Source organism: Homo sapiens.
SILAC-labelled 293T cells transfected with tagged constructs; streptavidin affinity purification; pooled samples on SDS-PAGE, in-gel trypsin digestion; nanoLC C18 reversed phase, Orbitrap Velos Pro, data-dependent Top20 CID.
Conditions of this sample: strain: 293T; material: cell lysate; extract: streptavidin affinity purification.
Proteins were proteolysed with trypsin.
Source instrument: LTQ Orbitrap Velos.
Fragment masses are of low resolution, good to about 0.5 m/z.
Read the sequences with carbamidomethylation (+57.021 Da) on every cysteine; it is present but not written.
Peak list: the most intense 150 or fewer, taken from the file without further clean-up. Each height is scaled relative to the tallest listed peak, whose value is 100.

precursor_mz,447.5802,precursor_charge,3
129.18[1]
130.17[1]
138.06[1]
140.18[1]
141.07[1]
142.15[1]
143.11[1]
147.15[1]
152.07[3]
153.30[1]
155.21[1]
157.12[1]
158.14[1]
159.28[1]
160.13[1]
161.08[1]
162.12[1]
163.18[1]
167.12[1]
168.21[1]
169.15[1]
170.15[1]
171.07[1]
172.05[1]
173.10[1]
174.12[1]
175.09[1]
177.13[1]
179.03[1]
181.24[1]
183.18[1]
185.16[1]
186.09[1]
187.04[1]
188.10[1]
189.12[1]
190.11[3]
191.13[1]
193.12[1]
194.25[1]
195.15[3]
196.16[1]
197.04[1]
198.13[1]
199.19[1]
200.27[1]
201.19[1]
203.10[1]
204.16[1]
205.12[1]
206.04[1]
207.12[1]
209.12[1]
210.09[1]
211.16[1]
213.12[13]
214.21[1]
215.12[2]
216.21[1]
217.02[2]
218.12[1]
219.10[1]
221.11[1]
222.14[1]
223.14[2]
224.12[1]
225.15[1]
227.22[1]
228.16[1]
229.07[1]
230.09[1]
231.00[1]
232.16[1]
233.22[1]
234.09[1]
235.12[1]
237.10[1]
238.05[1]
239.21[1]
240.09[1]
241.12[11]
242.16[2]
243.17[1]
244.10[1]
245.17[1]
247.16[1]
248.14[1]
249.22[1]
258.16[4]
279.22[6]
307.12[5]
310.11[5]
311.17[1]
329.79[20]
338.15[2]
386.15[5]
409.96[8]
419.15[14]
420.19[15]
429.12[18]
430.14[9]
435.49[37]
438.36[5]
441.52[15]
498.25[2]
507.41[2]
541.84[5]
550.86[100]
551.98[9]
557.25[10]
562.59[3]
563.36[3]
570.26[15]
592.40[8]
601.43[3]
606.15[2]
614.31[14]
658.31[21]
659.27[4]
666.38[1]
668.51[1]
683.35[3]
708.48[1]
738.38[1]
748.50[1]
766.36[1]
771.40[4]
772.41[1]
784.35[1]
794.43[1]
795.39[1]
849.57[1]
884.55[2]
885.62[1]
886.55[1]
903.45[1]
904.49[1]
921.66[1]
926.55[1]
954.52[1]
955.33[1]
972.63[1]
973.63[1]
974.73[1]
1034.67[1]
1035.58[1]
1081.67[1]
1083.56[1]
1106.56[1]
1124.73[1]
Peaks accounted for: 307.12 [y2 +CK]; 420.19 [y3 +I]; 557.25 [y4 +H]; 279.22 [y4++]; 658.31 [y5 +T]; 329.79 [y5++]; 771.40 [y6 +I]; 386.15 [y6++]; 884.55 [y7 +L]; 550.86 [y9++ +SE]; 601.43 [y10++ +T]; 241.12 [b2 +[+26.0157]-LT]; 570.26 [b5 +SEL]; 683.35 [b6 +I]; 498.25 [y8-H2O++]; 541.84 [y9-H2O++]; 592.40 [y10-H2O++]; 310.11 [b3-H2O]; 213.12 [a2]; 429.12 [a4]; 441.52 [prec-H2O+++]; 659.27 [y5 13C]; 772.41 [y6 13C]; 885.62 [y7 13C]
Call: [+26.0157]-LTSELITHICK - 0.70